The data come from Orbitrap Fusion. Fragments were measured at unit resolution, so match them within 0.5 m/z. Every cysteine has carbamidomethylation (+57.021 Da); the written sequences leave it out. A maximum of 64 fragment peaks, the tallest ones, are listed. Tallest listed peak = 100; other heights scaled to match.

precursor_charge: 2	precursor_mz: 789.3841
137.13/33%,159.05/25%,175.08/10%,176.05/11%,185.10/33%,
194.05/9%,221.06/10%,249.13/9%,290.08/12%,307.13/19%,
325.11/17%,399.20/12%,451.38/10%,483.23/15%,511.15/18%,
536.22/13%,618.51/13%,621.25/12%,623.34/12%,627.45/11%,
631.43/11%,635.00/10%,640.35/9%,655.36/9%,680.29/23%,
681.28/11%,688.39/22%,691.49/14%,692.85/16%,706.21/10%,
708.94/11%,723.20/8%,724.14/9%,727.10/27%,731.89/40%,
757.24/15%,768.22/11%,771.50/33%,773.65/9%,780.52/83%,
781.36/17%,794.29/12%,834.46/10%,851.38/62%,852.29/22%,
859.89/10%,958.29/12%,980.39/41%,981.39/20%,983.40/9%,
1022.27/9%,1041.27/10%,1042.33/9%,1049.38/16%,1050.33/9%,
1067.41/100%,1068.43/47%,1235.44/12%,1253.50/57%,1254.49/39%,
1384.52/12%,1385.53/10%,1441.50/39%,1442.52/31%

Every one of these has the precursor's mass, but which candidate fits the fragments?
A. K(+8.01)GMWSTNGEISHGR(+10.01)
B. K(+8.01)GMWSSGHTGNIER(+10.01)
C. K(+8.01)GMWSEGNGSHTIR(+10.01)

C
b and y ions matched to peaks: 11 for A, 11 for B and 20 for C.

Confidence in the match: 99%
What each peak is:
y10: 1067.41
p-18(2+): 780.52
y8: 851.38
y11: 1253.50
y10 13C: 1068.43
y9: 980.39
y11 13C: 1254.49
y13: 1441.50
y1: 185.10
y13 13C: 1442.52
b6: 727.10
imm W: 159.05
y6: 680.29
y8 13C: 852.29
y9 13C: 981.39
b3-18: 307.13
b4: 511.15
b3: 325.11
y10-18: 1049.38
y12(2+): 692.85
a4: 483.23
y4: 536.22
y3: 399.20
y5: 623.34
y12: 1384.52
y7: 794.29
y6 13C: 681.28
b2-18: 176.05
y11(2+): 627.45
y12 13C: 1385.53
y10-18 13C: 1050.33
b2: 194.05